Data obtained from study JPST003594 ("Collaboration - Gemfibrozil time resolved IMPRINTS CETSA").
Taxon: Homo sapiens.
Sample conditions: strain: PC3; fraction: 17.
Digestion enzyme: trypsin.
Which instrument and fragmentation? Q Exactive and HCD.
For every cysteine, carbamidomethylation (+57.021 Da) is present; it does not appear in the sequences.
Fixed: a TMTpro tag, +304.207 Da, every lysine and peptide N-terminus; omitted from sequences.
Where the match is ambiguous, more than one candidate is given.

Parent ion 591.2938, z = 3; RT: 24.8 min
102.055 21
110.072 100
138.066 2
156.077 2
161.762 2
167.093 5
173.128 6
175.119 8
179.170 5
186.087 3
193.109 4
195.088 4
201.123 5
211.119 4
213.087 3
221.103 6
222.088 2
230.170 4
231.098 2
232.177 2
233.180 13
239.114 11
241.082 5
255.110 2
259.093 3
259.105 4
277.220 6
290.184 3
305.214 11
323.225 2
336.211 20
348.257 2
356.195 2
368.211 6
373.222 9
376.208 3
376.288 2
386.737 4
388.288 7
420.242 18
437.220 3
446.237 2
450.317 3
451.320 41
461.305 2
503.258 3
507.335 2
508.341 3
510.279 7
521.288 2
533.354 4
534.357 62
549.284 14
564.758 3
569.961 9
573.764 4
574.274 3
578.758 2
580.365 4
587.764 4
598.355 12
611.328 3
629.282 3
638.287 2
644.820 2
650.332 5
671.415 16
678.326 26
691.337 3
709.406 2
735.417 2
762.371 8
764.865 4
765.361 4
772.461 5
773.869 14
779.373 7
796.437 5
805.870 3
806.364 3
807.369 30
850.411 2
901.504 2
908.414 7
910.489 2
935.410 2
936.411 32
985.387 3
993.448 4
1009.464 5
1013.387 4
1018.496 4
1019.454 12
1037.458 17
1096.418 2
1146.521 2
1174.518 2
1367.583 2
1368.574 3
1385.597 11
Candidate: DEEEETHM[Oxidation]K (0.99)
Mods: oxidation on M8
Precursor mass error: +0.3 ppm
Share of listed intensity explained: 68%
Precursor neutral mass: 1770.860 Da
Order taken from the database: none
Fragment ions: imm H (110.07), y2-CH4SO (534.36), y1 (451.32), b5 (936.41), b4 (807.37), b3 (678.33), imm E (102.06), y3-CH4SO(2+) (336.21), b1 (420.24), b6 (1037.46), y3-CH4SO (671.42), b2 (549.28), b6-H2O (1019.45), y2 (598.36), internal TH (239.11), cleaved tag (305.21), p-CH4SO(3+) (569.96), a5 (908.41), a4 (779.37), internal TH-H2O (221.10), y3(2+) (368.21), a3 (650.33), internal EE-H2O (241.08), a6 (1009.46), y4-CH4SO (772.46), internal TH-CO (211.12), b7(2+) (587.76), internal EE (259.09), internal ET-H2O (213.09), b7-H2O(2+) (578.76), a7 (1146.52), a2 (521.29), y3 (735.42), internal ET (231.10), b7 (1174.52), y5-CH4SO (901.50)